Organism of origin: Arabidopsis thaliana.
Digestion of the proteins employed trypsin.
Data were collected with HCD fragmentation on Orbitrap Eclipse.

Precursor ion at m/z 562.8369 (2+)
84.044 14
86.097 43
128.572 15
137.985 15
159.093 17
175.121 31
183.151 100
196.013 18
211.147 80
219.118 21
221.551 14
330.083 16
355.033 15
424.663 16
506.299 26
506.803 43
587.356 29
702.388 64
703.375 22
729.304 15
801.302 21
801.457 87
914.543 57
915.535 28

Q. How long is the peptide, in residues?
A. The peptide has 10 residues.

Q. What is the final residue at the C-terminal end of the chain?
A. Arginine [R].

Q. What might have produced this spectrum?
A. LPIVDVIAER
Confidence: high
Also possible: -

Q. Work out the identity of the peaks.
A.
84.044  immonium E-H2O
86.097  immonium L/I
175.121  y1
183.151  a2
211.147  b2
506.299  y9++
587.356  y5
702.388  y6
801.457  y7
914.543  y8

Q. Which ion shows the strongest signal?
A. The peak at m/z 183.151 is the ion a2, which here means the first 2 residues (LP), charge 1+, minus CO.

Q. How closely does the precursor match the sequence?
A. The calculated m/z equals 562.8373; accordingly, the error equals -0.8 ppm.

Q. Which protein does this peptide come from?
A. Probable protein arginine N-methyltransferase 3 (PRMT3, Q0WVD6), residues 438 to 447; number of other genes with the same peptide: 2.

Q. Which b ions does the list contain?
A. b2.